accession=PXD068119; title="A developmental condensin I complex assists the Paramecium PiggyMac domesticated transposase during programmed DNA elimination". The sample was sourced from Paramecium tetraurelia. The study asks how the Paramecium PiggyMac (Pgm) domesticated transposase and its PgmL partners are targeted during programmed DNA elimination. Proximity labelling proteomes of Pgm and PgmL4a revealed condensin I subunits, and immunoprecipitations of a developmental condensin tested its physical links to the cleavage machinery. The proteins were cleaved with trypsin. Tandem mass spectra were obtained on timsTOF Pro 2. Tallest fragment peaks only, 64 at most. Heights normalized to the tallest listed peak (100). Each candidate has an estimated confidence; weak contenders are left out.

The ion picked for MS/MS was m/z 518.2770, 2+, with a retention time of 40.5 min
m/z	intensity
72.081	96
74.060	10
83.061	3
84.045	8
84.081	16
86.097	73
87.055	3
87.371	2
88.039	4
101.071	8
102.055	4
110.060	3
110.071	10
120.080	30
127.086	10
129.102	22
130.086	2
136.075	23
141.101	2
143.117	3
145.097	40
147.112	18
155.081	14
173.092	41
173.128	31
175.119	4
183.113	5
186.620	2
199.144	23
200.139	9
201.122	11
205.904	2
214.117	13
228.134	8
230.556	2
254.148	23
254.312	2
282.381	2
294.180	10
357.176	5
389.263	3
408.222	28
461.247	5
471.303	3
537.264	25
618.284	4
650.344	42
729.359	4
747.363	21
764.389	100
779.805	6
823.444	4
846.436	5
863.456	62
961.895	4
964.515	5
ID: ATVNLENFK
Probability correct: 0.99
Competing matches: n/a
Mods: none; Elemental formula: C46H74N12O15; Backbone bonds with an ion: 8 of 8; Observed mass: 1034.539 Da
Interpreted peaks:
y_1: 147.112
y_2: 294.180
y_3: 408.222
y_4: 537.264
y_5: 650.344
y_6: 764.389
y_7: 863.456
y_8: 964.515
b_2: 173.092
y_1-H2O: 129.102
y_1-NH3: 130.086
y_6-NH3: 747.363
y_7-NH3: 846.436
b_2-H2O: 155.081
b_3-H2O: 254.148
a_2: 145.097
internal TV-CO: 173.128
internal TV-H2O: 183.113
internal NL-CO: 200.139
internal TV: 201.122
internal VN: 214.117
internal NL: 228.134
internal NLE: 357.176
immonium V: 72.081
immonium T: 74.060
immonium E-H2O: 84.045
immonium K-NH3: 84.081
immonium L/I: 86.097
immonium N: 87.055
immonium E: 102.055
immonium F: 120.080